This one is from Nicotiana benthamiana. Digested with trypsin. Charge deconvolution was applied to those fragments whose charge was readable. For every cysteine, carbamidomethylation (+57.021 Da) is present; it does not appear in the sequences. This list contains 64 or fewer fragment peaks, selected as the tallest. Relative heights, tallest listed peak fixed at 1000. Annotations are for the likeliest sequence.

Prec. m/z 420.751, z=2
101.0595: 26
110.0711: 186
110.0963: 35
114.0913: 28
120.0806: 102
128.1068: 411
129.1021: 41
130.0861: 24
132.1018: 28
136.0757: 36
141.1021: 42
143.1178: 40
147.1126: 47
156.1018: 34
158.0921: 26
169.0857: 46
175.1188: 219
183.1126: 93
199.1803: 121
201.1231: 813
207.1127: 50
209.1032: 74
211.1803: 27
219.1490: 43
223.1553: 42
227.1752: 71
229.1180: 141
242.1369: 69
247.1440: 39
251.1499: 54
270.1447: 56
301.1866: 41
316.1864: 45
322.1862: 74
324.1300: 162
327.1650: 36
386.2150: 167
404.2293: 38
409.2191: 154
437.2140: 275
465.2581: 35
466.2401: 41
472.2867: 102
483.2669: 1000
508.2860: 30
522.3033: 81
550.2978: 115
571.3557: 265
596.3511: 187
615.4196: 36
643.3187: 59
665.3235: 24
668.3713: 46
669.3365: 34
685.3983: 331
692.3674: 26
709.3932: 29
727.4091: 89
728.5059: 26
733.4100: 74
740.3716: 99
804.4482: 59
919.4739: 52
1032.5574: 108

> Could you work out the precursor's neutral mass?
Subtract 1.00728 from the m/z and multiply the result by 2: 839.487 Da.

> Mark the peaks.
y1: 132.1018
y3: 316.1864
y4: 472.2867
y5: 571.3557
y6: 685.3983
b1: 156.1018
b2: 270.1447
b6: 709.3932
y1-H2O: 114.0913
y2-H2O: 201.1231
y6-NH3: 668.3713
b4-NH3: 508.2860
b6-NH3: 692.3674
a1: 128.1068

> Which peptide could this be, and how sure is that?
[Acetyl]-LNVRPSI
Confidence in the match: 0.90

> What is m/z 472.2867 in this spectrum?
What appears at m/z 472.2867 is y4, namely the last 4 residues (RPSI), charge 1+.